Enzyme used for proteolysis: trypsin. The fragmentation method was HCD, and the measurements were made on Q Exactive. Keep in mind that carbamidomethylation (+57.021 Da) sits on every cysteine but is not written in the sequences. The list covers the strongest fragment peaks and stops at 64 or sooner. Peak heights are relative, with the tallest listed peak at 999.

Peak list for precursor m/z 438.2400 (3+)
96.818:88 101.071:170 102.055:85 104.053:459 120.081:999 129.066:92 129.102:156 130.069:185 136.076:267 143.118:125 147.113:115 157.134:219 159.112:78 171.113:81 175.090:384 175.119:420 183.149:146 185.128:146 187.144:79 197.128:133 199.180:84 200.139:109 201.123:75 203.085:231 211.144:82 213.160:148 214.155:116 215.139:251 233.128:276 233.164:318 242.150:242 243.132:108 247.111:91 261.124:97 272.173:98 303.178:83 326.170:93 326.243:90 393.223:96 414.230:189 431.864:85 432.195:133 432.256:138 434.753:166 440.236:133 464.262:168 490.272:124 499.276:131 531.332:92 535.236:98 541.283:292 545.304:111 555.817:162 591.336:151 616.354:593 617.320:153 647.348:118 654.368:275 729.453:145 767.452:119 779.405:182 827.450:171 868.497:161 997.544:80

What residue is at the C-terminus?
Arginine, i.e. R.

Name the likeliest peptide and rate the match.
1) MALETLLTHQR (confidence 99%)

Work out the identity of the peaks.
101.07  immonium Q
102.06  immonium E
104.05  immonium M
175.09  a_2
175.12  y_1
203.09  b_2
303.18  y_2
434.75  y_7++
440.24  y_3
490.27  y_8-H2O++
499.28  y_8++
541.28  y_4
555.82  y_9++
591.34  y_10++
654.37  y_5
767.45  y_6
868.50  y_7
997.54  y_8

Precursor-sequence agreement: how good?
m/z (calc) = 438.2396; error = +1.0 ppm.

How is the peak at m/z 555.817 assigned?
For m/z 555.817, the assignment is y_9++: the last 9 residues (LETLLTHQR), charge 2+.

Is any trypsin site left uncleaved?
No.